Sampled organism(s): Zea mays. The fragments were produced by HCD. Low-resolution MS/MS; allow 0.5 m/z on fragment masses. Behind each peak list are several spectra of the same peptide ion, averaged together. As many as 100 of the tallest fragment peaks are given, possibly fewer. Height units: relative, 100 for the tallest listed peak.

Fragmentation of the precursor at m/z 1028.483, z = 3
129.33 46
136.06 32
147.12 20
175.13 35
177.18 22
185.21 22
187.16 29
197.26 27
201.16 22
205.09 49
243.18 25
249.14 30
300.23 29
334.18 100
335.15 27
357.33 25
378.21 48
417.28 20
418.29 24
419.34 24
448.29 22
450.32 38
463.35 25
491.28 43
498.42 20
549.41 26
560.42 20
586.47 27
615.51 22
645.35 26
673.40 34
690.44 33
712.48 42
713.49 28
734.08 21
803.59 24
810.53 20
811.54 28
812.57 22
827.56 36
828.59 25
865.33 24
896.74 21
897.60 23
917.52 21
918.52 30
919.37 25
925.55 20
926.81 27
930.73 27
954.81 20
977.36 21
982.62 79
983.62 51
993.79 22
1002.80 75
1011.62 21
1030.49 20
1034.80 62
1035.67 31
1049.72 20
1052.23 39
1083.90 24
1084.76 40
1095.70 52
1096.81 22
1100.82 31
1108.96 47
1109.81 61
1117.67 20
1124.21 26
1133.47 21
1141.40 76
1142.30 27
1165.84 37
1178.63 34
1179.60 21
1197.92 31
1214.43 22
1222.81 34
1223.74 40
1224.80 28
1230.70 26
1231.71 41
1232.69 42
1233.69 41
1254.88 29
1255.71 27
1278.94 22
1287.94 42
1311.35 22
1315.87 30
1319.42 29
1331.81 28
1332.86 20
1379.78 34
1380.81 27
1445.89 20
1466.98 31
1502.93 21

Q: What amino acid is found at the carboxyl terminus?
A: R = arginine.

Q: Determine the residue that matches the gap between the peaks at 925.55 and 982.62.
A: The distance between the peaks is 57.07, which fits the residue mass of glycine (G), 57.02.

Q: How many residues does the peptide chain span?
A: A total of 26 residues.

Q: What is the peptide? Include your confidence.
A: FGEIENLNVC(cam)DNLADHM(ox)IGNVYVQFR (confidence 0.99)

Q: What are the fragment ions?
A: b_3 at 334.18 | y_8 at 982.62 | y_19++ at 1141.40 | y_17++ at 1034.80 | y_9 at 1095.70 | y_8 M+1 at 983.62 | b_2 at 205.09 | y_5 at 712.48 | y_3 at 450.32 | y_1 at 175.13 | y_11 at 1379.78 | Imm-Y at 136.06 | y_20++ at 1197.92 | b_2-H2O at 187.16 | y_22++ at 1319.42 | y_21++ at 1254.88 | y_6 at 811.54 | y_11 M+1 at 1380.81 | y_4 at 549.41 | y_7++ at 463.35 | b_7 at 803.59 | a_2 at 177.18 | y_9 M+1 at 1096.81 | b_8 at 917.52 | y_7 at 925.55

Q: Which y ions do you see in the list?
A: y1, y3, y4, y5, y6, y7, y8, y9, y11, y17, y19, y20, y21 and y22.